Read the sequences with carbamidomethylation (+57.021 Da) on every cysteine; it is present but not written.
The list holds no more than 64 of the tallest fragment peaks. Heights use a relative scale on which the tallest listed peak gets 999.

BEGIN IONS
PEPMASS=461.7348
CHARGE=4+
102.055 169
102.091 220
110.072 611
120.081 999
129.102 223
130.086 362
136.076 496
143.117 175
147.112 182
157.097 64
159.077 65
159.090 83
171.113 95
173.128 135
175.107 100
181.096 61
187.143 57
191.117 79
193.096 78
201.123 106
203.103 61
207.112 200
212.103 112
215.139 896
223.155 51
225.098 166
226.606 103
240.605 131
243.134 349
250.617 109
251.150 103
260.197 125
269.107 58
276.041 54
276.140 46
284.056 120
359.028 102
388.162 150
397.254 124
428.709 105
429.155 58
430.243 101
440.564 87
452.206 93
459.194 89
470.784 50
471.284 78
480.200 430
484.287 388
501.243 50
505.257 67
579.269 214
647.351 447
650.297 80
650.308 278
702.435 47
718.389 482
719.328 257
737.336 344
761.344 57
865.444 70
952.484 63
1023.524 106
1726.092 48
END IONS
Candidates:
  IEPNMHVASFAYSHIK, probability 0.99
Mods: none | Molecular formula: C84H126N22O23S | Monoisotopic mass: 1842.9087 Da | Error: +0.8 ppm | Share of listed intensity explained: 69% | Order taken from the database: I1-E2, P3-V7, S9-F10
What each peak is: 120.081 immonium F, 215.139 a2+, 110.072 immonium H, 136.076 immonium Y, 718.389 y6+, 647.351 y5+, 480.200 internal PNMH, 484.287 y4+, 130.086 y1-NH3+, 243.134 b2+, 650.308 internal PNMHVA, 129.102 y1-H2O+, 579.269 internal PNMHV, 147.112 y1+, 143.117 internal VA-CO, 102.055 immonium E, 225.098 internal SH, 388.162 internal YSH, 260.197 y2+, 397.254 y3+, 212.103 internal PN, 1023.524 y9+, 251.150 internal HI, 171.113 internal VA, 159.077 internal AS, 952.484 y8+, 269.107 internal MH, 223.155 internal HI-CO, 501.243 internal YSHI

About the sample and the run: Source species: Danio rerio. Recorded for this sample: material: larval heads. Cleavage enzyme: trypsin. These spectra were measured on Q Exactive. Fragments with a clear isotope pattern were recalculated as singly charged ions.